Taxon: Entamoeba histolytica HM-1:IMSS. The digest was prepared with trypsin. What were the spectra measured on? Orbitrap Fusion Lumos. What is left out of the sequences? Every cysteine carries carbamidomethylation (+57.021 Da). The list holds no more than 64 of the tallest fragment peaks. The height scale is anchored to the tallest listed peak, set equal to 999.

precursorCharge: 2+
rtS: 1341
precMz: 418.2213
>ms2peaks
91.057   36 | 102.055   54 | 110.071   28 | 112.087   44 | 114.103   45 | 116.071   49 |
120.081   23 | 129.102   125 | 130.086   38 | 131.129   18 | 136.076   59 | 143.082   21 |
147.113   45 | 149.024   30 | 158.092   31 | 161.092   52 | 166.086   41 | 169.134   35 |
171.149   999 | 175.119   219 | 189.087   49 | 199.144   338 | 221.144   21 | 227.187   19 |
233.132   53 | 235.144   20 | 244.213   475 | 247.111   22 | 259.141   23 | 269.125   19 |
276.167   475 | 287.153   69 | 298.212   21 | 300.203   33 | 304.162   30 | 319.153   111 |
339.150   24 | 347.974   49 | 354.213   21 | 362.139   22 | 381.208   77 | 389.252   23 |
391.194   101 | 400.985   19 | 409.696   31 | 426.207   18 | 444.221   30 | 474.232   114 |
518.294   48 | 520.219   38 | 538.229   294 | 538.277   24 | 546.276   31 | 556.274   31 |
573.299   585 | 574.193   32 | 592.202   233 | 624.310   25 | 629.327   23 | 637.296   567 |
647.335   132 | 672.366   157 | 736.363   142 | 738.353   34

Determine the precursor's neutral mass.
Taking the proton mass 1.00728 off the m/z and then multiplying by 2 gives 834.428 Da.

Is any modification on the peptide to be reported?
Yes, the peptide is modified: oxidation on M4.

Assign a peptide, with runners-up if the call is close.
VVVM(ox)DTR
Match confidence: 99%

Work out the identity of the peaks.
imm(R-NH3): 112.087
y1-NH3: 158.092
a2: 171.149
y1: 175.119
b2: 199.144
int. VM(ox): 247.111
y2-NH3: 259.141
y2: 276.167
y5-CH4SO(2+): 287.153
b3: 298.212
y5(2+): 319.153
int. VM(ox)D: 362.139
y3: 391.194
y4-CH4SO: 474.232
y4-H2O: 520.219
y4: 538.229
y5-CH4SO: 573.299
y5: 637.296
y6-CH4SO: 672.366
y6: 736.363